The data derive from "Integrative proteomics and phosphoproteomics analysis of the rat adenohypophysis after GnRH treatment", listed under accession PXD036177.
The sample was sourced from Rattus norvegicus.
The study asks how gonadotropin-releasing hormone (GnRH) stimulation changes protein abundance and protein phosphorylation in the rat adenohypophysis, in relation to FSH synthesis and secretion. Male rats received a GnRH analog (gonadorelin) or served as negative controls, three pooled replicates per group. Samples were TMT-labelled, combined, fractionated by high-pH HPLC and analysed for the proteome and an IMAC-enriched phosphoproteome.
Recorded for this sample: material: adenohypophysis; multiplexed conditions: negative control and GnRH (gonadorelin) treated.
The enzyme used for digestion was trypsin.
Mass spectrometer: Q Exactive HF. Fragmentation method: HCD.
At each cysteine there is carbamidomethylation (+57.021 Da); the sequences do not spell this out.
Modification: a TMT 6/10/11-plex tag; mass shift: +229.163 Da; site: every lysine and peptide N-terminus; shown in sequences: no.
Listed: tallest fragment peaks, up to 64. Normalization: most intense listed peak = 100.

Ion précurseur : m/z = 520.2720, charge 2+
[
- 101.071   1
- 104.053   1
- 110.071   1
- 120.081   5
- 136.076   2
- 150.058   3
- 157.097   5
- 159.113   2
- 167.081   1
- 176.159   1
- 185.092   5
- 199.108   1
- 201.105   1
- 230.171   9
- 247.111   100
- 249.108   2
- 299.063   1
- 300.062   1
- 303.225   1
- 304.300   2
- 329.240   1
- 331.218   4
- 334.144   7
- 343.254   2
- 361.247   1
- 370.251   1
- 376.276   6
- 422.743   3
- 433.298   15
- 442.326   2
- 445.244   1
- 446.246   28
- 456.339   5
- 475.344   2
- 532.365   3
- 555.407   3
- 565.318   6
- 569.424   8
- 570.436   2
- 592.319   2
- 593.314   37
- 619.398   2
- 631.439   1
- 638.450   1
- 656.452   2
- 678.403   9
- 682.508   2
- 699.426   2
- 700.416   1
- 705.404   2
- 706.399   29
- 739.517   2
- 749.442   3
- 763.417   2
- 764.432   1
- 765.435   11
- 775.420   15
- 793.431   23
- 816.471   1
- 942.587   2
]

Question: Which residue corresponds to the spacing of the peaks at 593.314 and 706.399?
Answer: The two peaks differ by 113.085; this matches leucine or isoleucine (L/I), residue mass 113.084.

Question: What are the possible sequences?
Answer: TDFLSPM (98%)

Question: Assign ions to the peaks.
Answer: 104.053 [imm M], 120.081 [imm F], 150.058 [y1], 157.097 [internal SP-CO], 167.081 [internal SP-H2O], 185.092 [internal SP], 230.171 [intact tag], 247.111 [y2], 303.225 [a1], 331.218 [b1], 334.144 [y3], 445.244 [internal FLSP], 446.246 [b2], 565.318 [a3], 593.314 [b3], 678.403 [a4], 706.399 [b4], 765.435 [a5], 775.420 [b5-H2O], 793.431 [b5]

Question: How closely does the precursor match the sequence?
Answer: The expected m/z is 520.2702, making the error +3.4 ppm.

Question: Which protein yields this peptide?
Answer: Cytosolic acyl coenzyme A thioester hydrolase (Acot7, Q64559), residues 111 to 117.

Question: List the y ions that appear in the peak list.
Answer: y1, y2 and y3.

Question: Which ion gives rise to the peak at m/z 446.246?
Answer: The peak at m/z 446.246 comes from b2, that is, the first 2 residues (TD), charge 1+.